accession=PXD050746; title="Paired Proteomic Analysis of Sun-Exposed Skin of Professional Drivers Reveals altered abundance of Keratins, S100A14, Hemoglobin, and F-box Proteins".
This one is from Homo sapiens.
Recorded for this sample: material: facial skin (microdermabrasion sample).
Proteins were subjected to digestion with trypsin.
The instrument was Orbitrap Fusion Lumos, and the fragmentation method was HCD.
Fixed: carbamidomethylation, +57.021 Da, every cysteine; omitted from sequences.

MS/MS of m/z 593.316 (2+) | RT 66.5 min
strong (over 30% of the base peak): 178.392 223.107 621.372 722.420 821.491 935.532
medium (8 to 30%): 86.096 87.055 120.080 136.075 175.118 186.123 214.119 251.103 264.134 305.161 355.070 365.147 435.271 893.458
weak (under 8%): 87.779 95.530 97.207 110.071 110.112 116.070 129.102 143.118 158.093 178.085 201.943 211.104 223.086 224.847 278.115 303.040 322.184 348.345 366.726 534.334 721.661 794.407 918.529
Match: SYNVTSVLFR (99%)
Modified residues: none
Matched intensity: 72%
Bond coverage: 8 of 9
Stretches of unproven order: S1-Y2
Fragment ions: 175.118 [y1]; 322.184 [y2]; 435.271 [y3]; 534.334 [y4]; 621.372 [y5]; 722.420 [y6]; 821.491 [y7]; 935.532 [y8]; 251.103 [b2]; 365.147 [b3]; 158.093 [y1-NH3]; 305.161 [y2-NH3]; 223.107 [a2]; 186.123 [internal NV-CO]; 214.119 [internal NV]; 278.115 [internal YN]; 86.096 [immonium L/I]; 87.055 [immonium N]; 120.080 [immonium F]; 136.075 [immonium Y]